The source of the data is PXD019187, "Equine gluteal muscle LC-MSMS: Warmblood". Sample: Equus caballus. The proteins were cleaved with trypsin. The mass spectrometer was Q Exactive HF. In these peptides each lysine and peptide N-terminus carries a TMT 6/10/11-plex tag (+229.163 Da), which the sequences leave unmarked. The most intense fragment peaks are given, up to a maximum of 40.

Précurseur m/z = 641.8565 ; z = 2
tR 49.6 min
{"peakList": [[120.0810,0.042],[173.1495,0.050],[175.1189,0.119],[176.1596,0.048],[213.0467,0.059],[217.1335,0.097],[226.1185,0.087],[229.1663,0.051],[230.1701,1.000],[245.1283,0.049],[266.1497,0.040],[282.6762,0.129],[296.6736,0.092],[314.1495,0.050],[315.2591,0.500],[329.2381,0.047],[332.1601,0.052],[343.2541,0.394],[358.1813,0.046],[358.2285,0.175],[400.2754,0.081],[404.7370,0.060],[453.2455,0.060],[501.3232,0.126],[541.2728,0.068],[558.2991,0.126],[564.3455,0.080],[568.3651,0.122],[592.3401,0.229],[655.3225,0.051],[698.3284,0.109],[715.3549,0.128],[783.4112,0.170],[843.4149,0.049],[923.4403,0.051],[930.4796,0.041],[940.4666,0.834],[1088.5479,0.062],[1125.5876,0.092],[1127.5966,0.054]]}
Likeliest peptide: IPGAPPASMGR (90%)
Modified residues: only the fixed ones
Precursor error: -6.4 ppm
Explained intensity: 61%
Cleavages seen: 4 of 10
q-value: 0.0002
Annotated peaks:
  175.12 y1+
  226.12 internal-PGA
  230.17 cleaved tag
  266.15 internal-APP
  315.26 a1+
  343.25 b1+
  358.18 y7++
  568.37 b4+
  698.33 y7-NH3+
  715.35 y7+
  843.41 y9+
  923.44 y10-NH3+
  940.47 y10+